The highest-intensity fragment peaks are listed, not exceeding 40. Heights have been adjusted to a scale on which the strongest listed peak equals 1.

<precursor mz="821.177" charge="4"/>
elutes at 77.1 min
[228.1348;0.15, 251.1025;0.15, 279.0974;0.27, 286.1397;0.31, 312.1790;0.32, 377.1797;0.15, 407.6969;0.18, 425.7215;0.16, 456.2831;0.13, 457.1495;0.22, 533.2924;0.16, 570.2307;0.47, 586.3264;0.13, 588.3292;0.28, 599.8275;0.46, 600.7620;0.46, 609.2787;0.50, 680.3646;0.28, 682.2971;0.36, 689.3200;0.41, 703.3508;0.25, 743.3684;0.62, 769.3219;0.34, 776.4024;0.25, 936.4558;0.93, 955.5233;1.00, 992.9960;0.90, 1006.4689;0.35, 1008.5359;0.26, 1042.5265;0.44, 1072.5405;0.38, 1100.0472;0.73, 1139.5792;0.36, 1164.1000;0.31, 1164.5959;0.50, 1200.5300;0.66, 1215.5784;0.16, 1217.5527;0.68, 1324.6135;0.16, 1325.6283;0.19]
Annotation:
955.5233: b8+
936.4558: y15++
992.9960: y16++
1100.0472: y18++
743.3684: b6+
1164.5959: y19++ isotope
599.8275: b10++
1042.5265: y17++
1164.1000: y19++
776.4024: y19+++
456.2831: internal DLVK
Leading candidate: RTLQEDLVKDVLSNAHIQNELEREFER
Probability: 0.60
Measured neutral mass: 3280.679 Da

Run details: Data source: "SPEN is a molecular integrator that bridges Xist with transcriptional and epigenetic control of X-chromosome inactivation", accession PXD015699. Source organism: Mus musculus. Nuclear extracts from 50 million cells, sonication and Benzonase digestion, overnight GFP-trap magnetic agarose immunoprecipitation, five washes. Recorded for this sample: material: nuclear extract; extract: GFP-trap immunoprecipitate. Digested with trypsin. Which instrument and fragmentation? Q Exactive HF-X and HCD.